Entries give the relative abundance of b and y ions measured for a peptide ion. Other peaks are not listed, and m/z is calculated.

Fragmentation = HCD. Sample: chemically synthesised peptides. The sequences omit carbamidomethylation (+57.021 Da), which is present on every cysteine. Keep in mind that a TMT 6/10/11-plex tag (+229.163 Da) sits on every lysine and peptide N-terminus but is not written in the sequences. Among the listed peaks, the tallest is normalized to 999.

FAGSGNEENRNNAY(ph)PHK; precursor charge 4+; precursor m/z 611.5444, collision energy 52
257.17 380 y2²⁺
305.70 60 y3²⁺
376.28 999 y1
377.24 340 b1
448.28 240 b2
505.30 300 b3
513.33 400 y2
592.33 160 b4
610.39 210 y3
646.32 50 b10²⁺
649.35 190 b5
703.34 70 b11²⁺
760.36 110 b12²⁺
763.39 90 b6
892.44 70 b7
1021.48 30 b8
1152.54 20 y7

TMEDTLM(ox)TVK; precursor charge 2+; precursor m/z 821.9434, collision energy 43
331.22 619 b1
376.28 829 y1
462.26 300 b2
475.34 669 y2
576.39 270 y3
591.30 260 b3
706.33 999 b4
807.38 450 b5
920.46 220 b6

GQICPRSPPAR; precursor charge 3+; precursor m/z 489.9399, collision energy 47
175.12 619 y1
220.63 20 y4²⁺
246.16 30 y2
287.19 180 b1
343.21 140 y3
390.73 50 y7²⁺
415.25 999 b2
440.26 290 y4
470.74 20 y8²⁺
471.26 210 b6²⁺
514.78 120 b7²⁺
527.29 200 y5
528.33 290 b3
611.83 20 b9²⁺
647.35 10 b10²⁺
688.36 100 b4

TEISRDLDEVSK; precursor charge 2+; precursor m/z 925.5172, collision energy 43
331.22 340 b1
376.28 390 y1
460.26 999 b2
463.31 360 y2
562.38 70 y3
573.34 330 b3
580.31 140 b8²⁺
660.38 130 b4
691.42 230 y4
816.48 90 b5
931.50 110 b6
1159.62 290 b8

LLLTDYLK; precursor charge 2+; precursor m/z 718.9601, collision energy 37
343.25 999 b1
376.28 699 y1
456.34 879 b2
489.36 300 y2
569.42 500 b3
652.42 889 y3
670.47 180 b4
767.45 300 y4
785.50 839 b5
868.50 529 y5
948.56 270 b6
981.58 400 y6
1061.64 160 b7
1094.67 380 y7

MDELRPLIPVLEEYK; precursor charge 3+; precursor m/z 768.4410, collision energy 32
361.21 90 b1
376.28 460 y1
437.74 539 b5²⁺
455.76 20 y5²⁺
476.24 500 b2
539.34 490 y2
542.80 160 b7²⁺
553.82 310 y7²⁺
599.35 500 b8²⁺
605.28 509 b3
610.36 20 y8²⁺
647.87 180 b9²⁺
668.38 440 y3
697.41 380 b10²⁺
715.43 50 y10²⁺
718.36 90 b4
753.95 440 b11²⁺
797.42 400 y4
818.47 500 b12²⁺
850.02 999 y12²⁺
874.47 70 b5
882.99 539 b13²⁺
910.51 350 y5
914.54 569 y13²⁺
964.52 150 b14²⁺
972.06 190 y14²⁺
1009.58 80 y6
1106.63 689 y7
1197.69 200 b8
1219.71 40 y8
1393.81 50 b10
1429.85 160 y10
1506.89 30 b11

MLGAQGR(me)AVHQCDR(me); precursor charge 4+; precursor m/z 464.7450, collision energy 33
189.13 280 y1
232.60 20 y3²⁺
296.63 60 y4²⁺
304.16 140 y2
361.21 150 b1
365.16 120 y5²⁺
418.88 30 y10³⁺
422.24 110 b10³⁺
442.55 30 y11³⁺
450.21 40 y7²⁺
461.56 30 y12³⁺
464.19 430 y3
464.93 150 b11³⁺
474.29 90 b2
479.28 80 b7²⁺
499.26 40 y13³⁺
514.80 270 b8²⁺
531.32 320 b3
556.62 40 b13³⁺
563.78 100 y9²⁺
564.33 999 b9²⁺
592.25 549 y4
602.35 140 b4
627.81 100 y10²⁺
632.86 569 b10²⁺
663.33 50 y11²⁺
691.84 120 y12²⁺
696.89 20 b11²⁺
729.31 50 y5
748.38 110 y13²⁺

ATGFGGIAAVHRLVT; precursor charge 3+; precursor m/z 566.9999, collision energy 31
110.07 30 immonium H
120.07 30 y1
219.13 20 y2
301.21 20 b1
313.19 130 y5²⁺
362.73 80 y6²⁺
398.25 100 y7²⁺
402.26 10 b2
433.76 230 y8²⁺
459.28 80 b3
488.32 80 y4
490.31 20 y9²⁺
606.34 80 b4
625.38 390 y5
663.37 80 b5
684.39 80 b12²⁺
699.90 10 y14²⁺
720.39 999 b6
724.45 250 y6
740.93 60 b13²⁺
790.47 40 b14²⁺
795.48 320 y7
833.47 220 b7
866.52 370 y8
904.51 100 b8
975.55 100 b9
1036.63 10 y10
1074.61 40 b10

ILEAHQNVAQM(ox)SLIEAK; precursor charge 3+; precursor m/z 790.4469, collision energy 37
343.25 130 b1
376.28 310 y1
397.24 290 b5²⁺
447.31 410 y2
456.34 90 b2
461.27 659 b6²⁺
518.29 999 b7²⁺
518.80 470 y7²⁺
567.83 460 b8²⁺
576.36 559 y3
585.38 410 b3
603.35 300 b9²⁺
656.42 649 b4
667.37 180 b10²⁺
667.88 90 y10²⁺
689.44 440 y4
740.89 50 b11²⁺
784.41 30 b12²⁺
793.48 350 b5
802.52 170 y5
889.56 250 y6
921.54 90 b6
1035.58 110 b7
1036.59 70 y7
1134.65 70 b8
1164.65 20 y8
1205.68 40 b9
1235.69 30 y9

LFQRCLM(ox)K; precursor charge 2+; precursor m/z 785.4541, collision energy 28
343.25 869 b1
376.28 999 y1
490.32 549 b2
524.30 100 b6²⁺
597.82 90 b7²⁺
618.38 240 b3
636.40 90 y3
774.48 460 b4
796.43 80 y4
934.51 110 b5
1047.60 160 b6
1194.63 220 b7

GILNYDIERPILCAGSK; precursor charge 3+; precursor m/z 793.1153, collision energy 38
287.19 430 b1
376.20 20 y5²⁺
376.28 230 y1
400.28 599 b2
463.31 110 y2
513.36 320 b3
520.33 300 y3
537.81 60 y8²⁺
591.37 260 y4
615.86 290 y9²⁺
627.40 320 b4
652.36 310 b9²⁺
680.38 40 y10²⁺
736.93 999 y11²⁺
751.40 300 y5
757.43 40 b11²⁺
790.47 120 b5
794.44 80 y12²⁺
813.97 30 b12²⁺
864.48 220 y6
875.97 90 y13²⁺
893.99 30 b13²⁺
905.49 709 b6
929.51 10 b14²⁺
932.99 140 y14²⁺
958.02 20 b15²⁺
977.57 30 y7
989.54 190 y15²⁺
1001.54 40 b16²⁺
1018.58 90 b7
1046.08 50 y16²⁺
1074.62 460 y8
1147.62 100 b8
1303.72 20 b9
1359.76 10 y10